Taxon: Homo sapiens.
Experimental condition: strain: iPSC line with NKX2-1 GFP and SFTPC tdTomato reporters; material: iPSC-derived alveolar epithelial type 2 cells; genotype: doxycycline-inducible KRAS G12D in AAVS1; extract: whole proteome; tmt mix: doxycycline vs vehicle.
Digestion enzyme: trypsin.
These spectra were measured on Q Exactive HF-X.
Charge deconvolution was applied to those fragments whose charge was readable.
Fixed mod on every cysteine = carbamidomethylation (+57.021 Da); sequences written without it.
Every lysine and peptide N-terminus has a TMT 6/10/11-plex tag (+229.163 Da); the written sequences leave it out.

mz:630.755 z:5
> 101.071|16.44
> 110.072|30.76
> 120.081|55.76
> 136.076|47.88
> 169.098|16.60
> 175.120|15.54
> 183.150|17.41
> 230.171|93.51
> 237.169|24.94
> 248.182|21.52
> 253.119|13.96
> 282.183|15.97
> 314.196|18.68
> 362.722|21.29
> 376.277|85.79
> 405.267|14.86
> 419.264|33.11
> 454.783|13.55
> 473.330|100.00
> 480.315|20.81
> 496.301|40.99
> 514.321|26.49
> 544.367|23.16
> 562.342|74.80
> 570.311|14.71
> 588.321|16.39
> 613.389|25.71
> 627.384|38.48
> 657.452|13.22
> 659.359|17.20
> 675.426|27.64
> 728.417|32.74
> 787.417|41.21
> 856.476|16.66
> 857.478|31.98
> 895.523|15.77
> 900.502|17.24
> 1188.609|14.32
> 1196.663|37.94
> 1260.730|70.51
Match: QETAQISSNPPTSVPTAPALSSVIAPK
Match probability: 90%
Modified residues: only the fixed ones
Molecular formula: C133[13C]8H235N33[15N]2O45
Calculated monoisotopic mass: 3148.7385 Da
Share of listed intensity explained: 39%
Bond coverage: 9 of 26
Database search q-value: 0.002
Protein: TOM1-like protein 1 (TOM1L1, O75674)
Residues: 165-191
Protein's organism: Homo sapiens
Order not fixed by the main ion series: Q1-T3, S7-N9, P10-V23
What each peak is:
> 101.071|16.44 [immonium Q]
> 110.072|30.76 [none]
> 120.081|55.76 [none]
> 136.076|47.88 [none]
> 169.098|16.60 [none]
> 175.120|15.54 [none]
> 183.150|17.41 [none]
> 230.171|93.51 [tag ion]
> 237.169|24.94 [y2^2]
> 248.182|21.52 [none]
> 253.119|13.96 [none]
> 282.183|15.97 [internal-PAL]
> 314.196|18.68 [none]
> 362.722|21.29 [none]
> 376.277|85.79 [y1]
> 405.267|14.86 [none]
> 419.264|33.11 [none]
> 454.783|13.55 [none]
> 473.330|100.00 [y2]
> 480.315|20.81 [none]
> 496.301|40.99 [none]
> 514.321|26.49 [none]
> 544.367|23.16 [y3]
> 562.342|74.80 [none]
> 570.311|14.71 [b3-18]
> 588.321|16.39 [b3]
> 613.389|25.71 [none]
> 627.384|38.48 [none]
> 657.452|13.22 [y4]
> 659.359|17.20 [b4]
> 675.426|27.64 [none]
> 728.417|32.74 [none]
> 787.417|41.21 [b5]
> 856.476|16.66 [none]
> 857.478|31.98 [none]
> 895.523|15.77 [none]
> 900.502|17.24 [b6]
> 1188.609|14.32 [b9]
> 1196.663|37.94 [none]
> 1260.730|70.51 [none]